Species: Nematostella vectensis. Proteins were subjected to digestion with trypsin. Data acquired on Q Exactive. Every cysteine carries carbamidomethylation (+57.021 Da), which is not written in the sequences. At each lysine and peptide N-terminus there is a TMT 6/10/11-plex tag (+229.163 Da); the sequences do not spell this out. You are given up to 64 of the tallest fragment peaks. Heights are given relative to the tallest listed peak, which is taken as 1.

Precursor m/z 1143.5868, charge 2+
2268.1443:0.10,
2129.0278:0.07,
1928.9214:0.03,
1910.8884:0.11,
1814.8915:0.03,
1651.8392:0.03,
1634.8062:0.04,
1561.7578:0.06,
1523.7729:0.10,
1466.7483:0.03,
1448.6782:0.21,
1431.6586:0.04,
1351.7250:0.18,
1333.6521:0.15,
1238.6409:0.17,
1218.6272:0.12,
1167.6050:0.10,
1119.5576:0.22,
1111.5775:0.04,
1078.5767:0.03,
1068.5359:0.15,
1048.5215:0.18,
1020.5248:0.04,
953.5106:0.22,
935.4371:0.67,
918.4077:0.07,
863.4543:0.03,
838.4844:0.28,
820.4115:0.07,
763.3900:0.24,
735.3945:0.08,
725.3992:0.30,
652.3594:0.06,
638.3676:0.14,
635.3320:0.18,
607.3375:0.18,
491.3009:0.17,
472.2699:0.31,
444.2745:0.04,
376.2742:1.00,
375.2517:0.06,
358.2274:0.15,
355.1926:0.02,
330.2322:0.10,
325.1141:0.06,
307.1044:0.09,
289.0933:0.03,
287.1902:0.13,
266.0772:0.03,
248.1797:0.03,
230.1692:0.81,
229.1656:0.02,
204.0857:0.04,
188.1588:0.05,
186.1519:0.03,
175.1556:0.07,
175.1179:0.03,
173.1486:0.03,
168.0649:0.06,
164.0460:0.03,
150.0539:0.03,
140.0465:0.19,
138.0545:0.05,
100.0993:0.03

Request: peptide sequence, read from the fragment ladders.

Neutral mass 2285.159 Da (precursor m/z 1143.5868, 2+).

The y ions, taken from the C-terminus, build up from water plus a proton (19.018):
y1 376.2742: +357.2564 = K(+229.16)
y2 491.3009: +115.0267 = D
y3 638.3676: +147.0667 = F
y4 725.3992: +87.0316 = S
y5 838.4844: +113.0852 = L/I
y6 953.5106: +115.0262 = D
y7 1068.5359: +115.0253 = D
y8 1167.6050: +99.0691 = V
y9 1238.6409: +71.0359 = A
y10 1351.7250: +113.0841 = L/I
y11 1466.7483: +115.0233 = D
y12 1523.7729: +57.0246 = G
y13 1651.8392: +128.0663 = Q
y14 1814.8915: +163.0523 = Y
y15 1928.9214: +114.0299 = N
Remaining mass between the last y ion and MH+: 357.24 = a gap, left open

For the b series, read from the N-terminus and start from a proton (1.007):
b1 287.1902: +286.1829 = G with the terminal +229.16
b2 358.2274: +71.0372 = A
b3 472.2699: +114.0425 = N
b4 635.3320: +163.0621 = Y
b5 763.3900: +128.0580 = Q
b6 820.4115: +57.0215 = G
b7 935.4371: +115.0256 = D
b8 1048.5215: +113.0844 = L/I
b9 1119.5576: +71.0361 = A
b10 1218.6272: +99.0696 = V
b11 1333.6521: +115.0249 = D
b12 1448.6782: +115.0261 = D
b13 1561.7578: +113.0796 = L/I
b ion 1910.8884: +349.1306 = a gap that may be W + Y (this step gives no order)
The gap from the last b ion to the whole peptide (MH+, less water) is 357.27, which corresponds to K(+229.16)

The matched peptide is GANYQGDIAVDDISFDK, calculated mass 2285.158 Da. The ladders do not distinguish L from I.

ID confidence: 99%
Fragment assignments:
cleaved tag	230.1692
b(1)	287.1902
a(2)	330.2322
b(2)	358.2274
y(1)	376.2742
a(3)	444.2745
b(3)	472.2699
y(2)	491.3009
a(4)	607.3375
b(4)	635.3320
y(3)	638.3676
y(4)	725.3992
a(5)	735.3945
b(5)	763.3900
b(6)	820.4115
y(5)	838.4844
b(7)-NH3	918.4077
b(7)	935.4371
y(6)	953.5106
a(8)	1020.5248
b(8)	1048.5215
y(7)	1068.5359
b(9)	1119.5576
y(8)	1167.6050
b(10)	1218.6272
y(9)	1238.6409
b(11)	1333.6521
y(10)	1351.7250
b(12)-NH3	1431.6586
b(12)	1448.6782
y(11)	1466.7483
y(12)	1523.7729
b(13)	1561.7578
y(13)-NH3	1634.8062
y(13)	1651.8392
y(14)	1814.8915
b(16)	1910.8884
y(15)	1928.9214